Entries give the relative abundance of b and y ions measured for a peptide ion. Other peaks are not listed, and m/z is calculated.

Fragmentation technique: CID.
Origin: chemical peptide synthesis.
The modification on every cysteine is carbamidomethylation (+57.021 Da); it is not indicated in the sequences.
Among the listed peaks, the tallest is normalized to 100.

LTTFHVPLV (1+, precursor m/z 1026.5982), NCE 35
316.187 / 1 (b3);
328.223 / 1 (y3);
427.292 / 1 (y4);
463.255 / 1 (b4);
564.350 / 2 (y5);
600.314 / 12 (b5);
699.382 / 100 (b6);
711.419 / 1 (y6);
796.435 / 1 (b7);
812.466 / 1 (y7);
909.519 / 6 (b8);
913.514 / 1 (y8)

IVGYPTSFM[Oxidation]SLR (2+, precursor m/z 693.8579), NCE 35
213.160 / 3 (b2);
270.181 / 6 (b3);
288.203 / 1 (y2);
375.235 / 1 (y3);
433.245 / 14 (b4);
477.739 / 14 (y8 2+);
522.270 / 1 (y4);
530.297 / 1 (b5);
559.271 / 3 (y9 2+);
587.782 / 7 (y10 2+);
631.345 / 1 (b6);
637.316 / 2 (y11 2+);
669.339 / 2 (y5);
718.377 / 1 (b7);
756.371 / 2 (y6);
857.419 / 2 (y7);
865.445 / 1 (b8);
954.471 / 100 (y8);
1012.481 / 1 (b9);
1099.513 / 1 (b10);
1117.535 / 1 (y9);
1174.556 / 15 (y10);
1212.597 / 1 (b11);
1273.625 / 1 (y11)

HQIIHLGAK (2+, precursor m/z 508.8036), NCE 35
147.113 / 2 (y1);
218.150 / 3 (y2);
246.650 / 1 (b4 2+);
263.161 / 1 (y5 2+);
266.125 / 32 (b2);
275.171 / 11 (y3);
315.180 / 4 (b5 2+);
319.703 / 2 (y6 2+);
371.722 / 6 (b6 2+);
376.245 / 3 (y7 2+);
379.209 / 19 (b3);
388.255 / 17 (y4);
400.232 / 17 (b7 2+);
435.751 / 38 (b8 2+);
440.274 / 28 (y8 2+);
492.293 / 17 (b4);
525.314 / 12 (y5);
629.352 / 18 (b5);
638.398 / 39 (y6);
742.436 / 17 (b6);
751.482 / 100 (y7);
799.457 / 6 (b7);
870.494 / 23 (b8);
879.541 / 44 (y8)

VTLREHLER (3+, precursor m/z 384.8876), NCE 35
175.119 / 2 (y1);
201.123 / 5 (b2);
209.126 / 1 (y3 2+);
235.658 / 1 (b4 2+);
277.656 / 2 (y4 2+);
300.179 / 1 (b5 2+);
304.162 / 4 (y2);
342.177 / 1 (y5 2+);
368.709 / 9 (b6 2+);
417.246 / 10 (y3);
420.228 / 5 (y6 2+);
425.251 / 2 (b7 2+);
470.309 / 1 (b4);
476.770 / 55 (y7 2+);
489.772 / 1 (b8 2+);
527.294 / 100 (y8 2+);
554.305 / 1 (y4);
599.351 / 1 (b5);
683.347 / 1 (y5);
736.410 / 1 (b6);
839.448 / 1 (y6);
849.494 / 1 (b7)

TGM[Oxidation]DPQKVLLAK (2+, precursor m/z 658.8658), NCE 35
218.150 / 15 (y2);
306.112 / 5 (b3);
331.234 / 16 (y3);
336.244 / 1 (y6 2+);
400.274 / 1 (y7 2+);
421.139 / 36 (b4);
437.210 / 2 (b8 2+);
444.318 / 18 (y4);
448.800 / 14 (y8 2+);
493.752 / 4 (b9 2+);
506.314 / 5 (y9 2+);
518.192 / 5 (b5);
543.386 / 12 (y5);
550.294 / 5 (b10 2+);
579.831 / 19 (y10 2+);
585.813 / 6 (b11 2+);
608.342 / 12 (y11 2+);
646.250 / 7 (b6);
671.481 / 5 (y6);
774.345 / 6 (b7);
799.540 / 2 (y7);
873.413 / 15 (b8);
896.593 / 100 (y8);
986.498 / 26 (b9);
1011.620 / 16 (y9);
1099.582 / 37 (b10);
1158.655 / 1 (y10);
1170.619 / 27 (b11)

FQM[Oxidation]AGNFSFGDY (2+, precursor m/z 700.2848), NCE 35
276.134 / 9 (b2);
297.108 / 15 (y2);
354.130 / 21 (y3);
423.170 / 21 (b3);
494.207 / 28 (b4);
501.198 / 51 (y4);
551.228 / 42 (b5);
588.230 / 100 (y5);
665.271 / 65 (b6);
735.298 / 64 (y6);
812.340 / 86 (b7);
849.341 / 20 (y7);
899.372 / 38 (b8);
906.363 / 22 (y8);
977.400 / 20 (y9);
1046.440 / 31 (b9);
1103.462 / 22 (b10);
1124.435 / 5 (y10);
1218.488 / 34 (b11);
1252.494 / 1 (y11)

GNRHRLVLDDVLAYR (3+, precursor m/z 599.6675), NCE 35
175.119 / 6 (y1);
205.113 / 1 (y3 2+);
233.119 / 2 (b4 2+);
311.170 / 13 (b5 2+);
311.190 / 13 (y5 2+);
328.173 / 10 (b3);
338.182 / 5 (y2);
367.712 / 3 (b6 2+);
409.219 / 40 (y3);
417.246 / 7 (b7 2+);
426.217 / 3 (y7 2+);
465.232 / 14 (b4);
473.788 / 6 (b8 2+);
482.759 / 16 (y8 2+);
522.303 / 46 (y4);
531.302 / 100 (b9 2+);
532.293 / 72 (y9 2+);
588.815 / 74 (b10 2+);
588.835 / 74 (y10 2+);
621.333 / 78 (b5);
621.372 / 78 (y5);
638.349 / 20 (b11 2+);
666.885 / 10 (y11 2+);
694.891 / 24 (b12 2+);
730.410 / 32 (b13 2+);
734.417 / 6 (b6);
735.415 / 52 (y12 2+);
736.399 / 86 (y6);
811.942 / 20 (b14 2+);
813.465 / 3 (y13 2+);
833.485 / 4 (b7);
851.426 / 21 (y7);
870.487 / 3 (y14 2+);
946.569 / 2 (b8);
964.510 / 17 (y8);
1061.596 / 1 (b9);
1063.578 / 6 (y9);
1176.623 / 6 (b10);
1176.662 / 6 (y10)

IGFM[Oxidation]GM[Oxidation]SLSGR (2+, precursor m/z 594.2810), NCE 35
171.113 / 1 (b2);
175.119 / 3 (y1);
232.140 / 15 (y2);
260.148 / 1 (y5 2+);
318.181 / 14 (b3);
319.172 / 45 (y3);
333.666 / 1 (y6 2+);
362.176 / 1 (y7 2+);
432.257 / 16 (y4);
435.694 / 22 (y8 2+);
465.217 / 23 (b4);
509.228 / 100 (y9 2+);
519.289 / 34 (y5);
522.238 / 2 (b5);
537.739 / 50 (y10 2+);
666.324 / 10 (y6);
669.273 / 7 (b6);
723.345 / 87 (y7);
756.305 / 5 (b7);
869.390 / 11 (b8);
870.381 / 42 (y8);
956.422 / 4 (b9);
1013.443 / 2 (b10);
1017.449 / 6 (y9);
1074.471 / 15 (y10)

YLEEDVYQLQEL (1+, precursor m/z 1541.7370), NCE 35
502.287 / 2 (y4);
535.240 / 1 (b4);
630.346 / 8 (y5);
650.267 / 7 (b5);
749.335 / 11 (b6);
793.409 / 14 (y6);
892.477 / 4 (y7);
912.399 / 12 (b7);
1007.504 / 5 (y8);
1040.457 / 31 (b8);
1136.547 / 12 (y9);
1153.541 / 64 (b9);
1265.590 / 4 (y10);
1281.600 / 55 (b10);
1378.674 / 1 (y11);
1410.642 / 100 (b11)

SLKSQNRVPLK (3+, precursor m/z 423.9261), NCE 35
147.113 / 13 (y1);
165.113 / 1 (b3 2+);
179.128 / 1 (y3 2+);
201.123 / 8 (b2);
228.663 / 1 (y4 2+);
260.197 / 1 (y2);
272.658 / 1 (b5 2+);
306.713 / 1 (y5 2+);
329.218 / 2 (b3);
329.680 / 7 (b6 2+);
357.250 / 25 (y3);
363.735 / 2 (y6 2+);
407.730 / 6 (b7 2+);
416.250 / 2 (b4);
427.764 / 1 (y7 2+);
456.318 / 3 (y4);
457.264 / 16 (b8 2+);
471.280 / 49 (y8 2+);
505.791 / 6 (b9 2+);
535.327 / 100 (y9 2+);
544.309 / 3 (b5);
562.333 / 63 (b10 2+);
591.870 / 5 (y10 2+);
612.419 / 1 (y5);
658.352 / 1 (b6);
726.462 / 1 (y6);
814.453 / 1 (b7);
854.521 / 1 (y7);
913.521 / 2 (b8);
941.553 / 1 (y8);
1010.574 / 1 (b9)